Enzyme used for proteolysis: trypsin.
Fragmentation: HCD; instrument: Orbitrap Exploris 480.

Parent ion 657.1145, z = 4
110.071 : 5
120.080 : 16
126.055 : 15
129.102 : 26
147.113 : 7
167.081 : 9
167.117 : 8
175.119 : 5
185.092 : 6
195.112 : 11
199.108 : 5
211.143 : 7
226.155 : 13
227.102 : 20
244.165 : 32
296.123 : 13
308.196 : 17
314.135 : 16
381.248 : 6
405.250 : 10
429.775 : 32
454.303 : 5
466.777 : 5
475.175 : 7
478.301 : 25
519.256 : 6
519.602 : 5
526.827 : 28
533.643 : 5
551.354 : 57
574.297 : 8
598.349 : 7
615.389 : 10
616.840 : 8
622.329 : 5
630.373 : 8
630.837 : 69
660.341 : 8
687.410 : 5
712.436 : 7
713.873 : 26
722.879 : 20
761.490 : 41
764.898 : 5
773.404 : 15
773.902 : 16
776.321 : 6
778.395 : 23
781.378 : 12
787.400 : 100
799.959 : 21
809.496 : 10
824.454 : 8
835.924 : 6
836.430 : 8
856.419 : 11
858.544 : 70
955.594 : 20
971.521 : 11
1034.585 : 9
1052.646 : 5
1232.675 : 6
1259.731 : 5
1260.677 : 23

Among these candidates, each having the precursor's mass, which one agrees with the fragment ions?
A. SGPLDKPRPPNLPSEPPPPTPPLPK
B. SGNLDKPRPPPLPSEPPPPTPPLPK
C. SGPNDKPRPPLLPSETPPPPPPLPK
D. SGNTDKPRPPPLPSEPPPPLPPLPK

D, peptide SGNTDKPRPPPLPSEPPPPLPPLPK.

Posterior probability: 99%
Explained peaks: 787.400: b15++, 858.544: y8, 630.837: b12++, 551.354: y5, 761.490: y7, 244.165: y2, 429.775: y8++, 526.827: y10++, 129.102: y1-H2O, 713.873: b14-H2O++, 478.301: y9++, 1260.677: b12, 778.395: b15-H2O++, 955.594: y9, 227.102: internal-EP, 722.879: b14++, 308.196: internal-PPL, 314.135: internal-PSE, 296.123: internal-PSE-H2O, 226.155: y2-H2O, 856.419: b8, 195.112: internal-PP, 615.389: internal-PPLPPL, 405.250: internal-PPPL, 167.081: internal-PS-H2O, 574.297: b11++, 836.430: b16++ iso1, 167.117: internal-PP-CO, 211.143: internal-PL, 475.175: b5, 147.113: y1, 185.092: internal-PS, 1232.675: y23-NH3++, 835.924: b16++, 381.248: y7++, 199.108: internal-EP-CO, 1052.646: y10, 454.303: y4